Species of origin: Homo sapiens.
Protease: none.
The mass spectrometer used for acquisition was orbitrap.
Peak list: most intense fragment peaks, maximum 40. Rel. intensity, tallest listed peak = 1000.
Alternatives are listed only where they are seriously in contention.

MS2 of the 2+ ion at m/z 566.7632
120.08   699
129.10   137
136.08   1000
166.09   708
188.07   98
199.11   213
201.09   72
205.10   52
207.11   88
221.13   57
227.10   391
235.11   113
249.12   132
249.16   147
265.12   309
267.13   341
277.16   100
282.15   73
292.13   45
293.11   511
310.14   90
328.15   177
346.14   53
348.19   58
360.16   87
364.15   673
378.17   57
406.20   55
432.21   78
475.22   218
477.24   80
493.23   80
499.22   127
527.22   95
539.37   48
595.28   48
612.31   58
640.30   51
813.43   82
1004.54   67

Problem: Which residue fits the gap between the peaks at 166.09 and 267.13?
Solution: Gap 101.04: threonine (T), residue mass 101.05.

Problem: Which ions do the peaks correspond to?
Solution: {"imm(F)": 120.08, "imm(Y)": 136.08, "y1": 166.09, "internal-PE-28": 199.11, "internal-EA": 201.09, "internal-AY-28": 207.11, "internal-PE": 227.10, "internal-AY": 235.11, "y2-18": 249.12, "internal-YL-28": 249.16, "a2": 265.12, "y2": 267.13, "internal-YL": 277.16, "b2": 293.11, "internal-PET-18": 310.14, "internal-PET": 328.15, "b3-18": 346.14, "internal-AYL": 348.19, "b3": 364.15, "y3-18": 378.17, "y4-18": 475.22, "internal-EAYL": 477.24, "y4": 493.23, "a4": 499.22, "b4": 527.22, "a5": 612.31, "b5": 640.30}

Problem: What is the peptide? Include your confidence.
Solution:
  YEAYLPETF [99%]

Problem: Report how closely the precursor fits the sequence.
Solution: The error is -0.5 ppm relative to the theoretical m/z of 566.7635.

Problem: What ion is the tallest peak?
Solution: It is imm(Y) at m/z 136.08: the immonium ion of tyrosine.

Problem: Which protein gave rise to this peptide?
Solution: Stromal membrane-associated protein 2 (SMAP2, Q8WU79), residues 93 to 101.